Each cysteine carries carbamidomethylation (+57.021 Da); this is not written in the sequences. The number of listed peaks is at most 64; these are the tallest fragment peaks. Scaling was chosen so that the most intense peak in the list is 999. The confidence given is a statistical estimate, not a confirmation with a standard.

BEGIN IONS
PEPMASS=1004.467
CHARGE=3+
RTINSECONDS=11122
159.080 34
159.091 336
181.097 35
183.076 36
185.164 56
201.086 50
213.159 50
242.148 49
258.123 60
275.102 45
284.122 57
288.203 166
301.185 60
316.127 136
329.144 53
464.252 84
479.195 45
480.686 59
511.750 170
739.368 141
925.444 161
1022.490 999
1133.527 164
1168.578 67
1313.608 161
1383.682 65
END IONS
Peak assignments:
m/z 1022.490: y10+
m/z 159.091: Imm-W
m/z 511.750: y10++
m/z 1133.527: y11-NH3+
m/z 1313.608: y12+
m/z 925.444: y9+
m/z 739.368: y7+
m/z 316.127: internal WE
m/z 464.252: y4+
m/z 1383.682: b15+
m/z 258.123: internal AW
m/z 301.185: y3+
m/z 284.122: internal PGE
m/z 329.144: b4+
m/z 201.086: b2+
m/z 242.148: internal GAL
m/z 183.076: b2-H2O+
Interpretation: AEGALADALNESGLAWEYQPGEGAFYGPK, 0.90
Modified residues: none
Molecular formula: C136H195N33O45
Theoretical neutral mass: 3010.3985 Da
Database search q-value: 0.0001
Observed mass: 3010.379 Da

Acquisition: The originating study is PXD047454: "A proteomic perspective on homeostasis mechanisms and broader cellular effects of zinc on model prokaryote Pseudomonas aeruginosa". Species sampled: Pseudomonas aeruginosa PAO1. Cell pellets lysed in HEPES/SDS, benzonase, DTT/iodoacetamide, magnetic bead (SP3-like) clean-up, trypsin digestion; C18 nanoLC 240-min gradient on Q Exactive, DDA top10 and DIA 24 m/z windows. Conditions of this sample: material: cells; medium: M9 minimal medium; time: 16 h (mid-log phase). Proteins were digested with trypsin. For these measurements the instrument was Q Exactive.